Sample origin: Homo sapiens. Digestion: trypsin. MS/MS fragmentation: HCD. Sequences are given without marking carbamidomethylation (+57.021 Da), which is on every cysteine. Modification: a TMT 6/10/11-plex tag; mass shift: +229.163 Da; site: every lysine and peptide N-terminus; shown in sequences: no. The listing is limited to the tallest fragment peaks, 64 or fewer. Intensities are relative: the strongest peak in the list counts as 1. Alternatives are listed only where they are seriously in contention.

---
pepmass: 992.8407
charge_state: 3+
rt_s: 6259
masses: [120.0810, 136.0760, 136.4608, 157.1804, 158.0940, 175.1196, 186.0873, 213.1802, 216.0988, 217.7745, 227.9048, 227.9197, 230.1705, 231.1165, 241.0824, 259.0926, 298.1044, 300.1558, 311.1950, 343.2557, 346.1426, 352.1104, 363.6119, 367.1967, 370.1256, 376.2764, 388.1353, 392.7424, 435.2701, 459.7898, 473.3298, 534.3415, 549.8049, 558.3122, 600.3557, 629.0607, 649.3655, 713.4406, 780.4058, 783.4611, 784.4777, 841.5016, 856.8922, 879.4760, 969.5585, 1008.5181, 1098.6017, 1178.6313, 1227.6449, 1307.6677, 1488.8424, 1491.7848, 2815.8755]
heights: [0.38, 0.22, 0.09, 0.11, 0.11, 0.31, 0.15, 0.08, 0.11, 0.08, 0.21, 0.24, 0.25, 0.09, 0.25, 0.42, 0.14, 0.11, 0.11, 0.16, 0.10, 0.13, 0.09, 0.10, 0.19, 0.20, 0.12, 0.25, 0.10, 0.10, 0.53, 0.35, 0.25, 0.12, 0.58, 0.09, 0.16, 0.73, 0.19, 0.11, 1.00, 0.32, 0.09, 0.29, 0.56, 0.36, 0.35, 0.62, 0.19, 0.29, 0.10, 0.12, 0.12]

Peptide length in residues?
25 residues in total.

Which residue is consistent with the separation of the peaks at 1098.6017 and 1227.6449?
Between the peaks lies a gap of 129.0432, matching glutamate (E), for which the residue mass is 129.0426.

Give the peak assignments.
  120.0810 immonium F
  158.0940 y1-NH3
  175.1196 y1
  186.0873 int(GQ)
  230.1705 tag ion
  231.1165 int(VM)
  241.0824 int(EE-H2O)
  259.0926 int(EE)
  300.1558 int(GEL)
  343.2557 b1
  346.1426 int(VMD)
  370.1256 int(EEE-H2O)
  388.1353 int(EEE)
  435.2701 y3
  534.3415 y4
  600.3557 b4
  649.3655 y5
  713.4406 b5
  780.4058 y6
  784.4777 b6
  841.5016 b7
  879.4760 y7
  969.5585 b8
  1008.5181 y8
  1098.6017 b9
  1178.6313 y10
  1227.6449 b10
  1307.6677 y11
  1491.7848 y13

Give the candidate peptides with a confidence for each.
  LAGELAGQEEEEALEGLEVMDVFLR	99%

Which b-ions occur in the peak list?
b1, b4, b5, b6, b7, b8, b9 and b10.

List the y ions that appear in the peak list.
y1, y3, y4, y5, y6, y7, y8, y10, y11 and y13.

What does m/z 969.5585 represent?
m/z 969.5585 is b8: the first 8 residues (LAGELAGQ), charge 1+.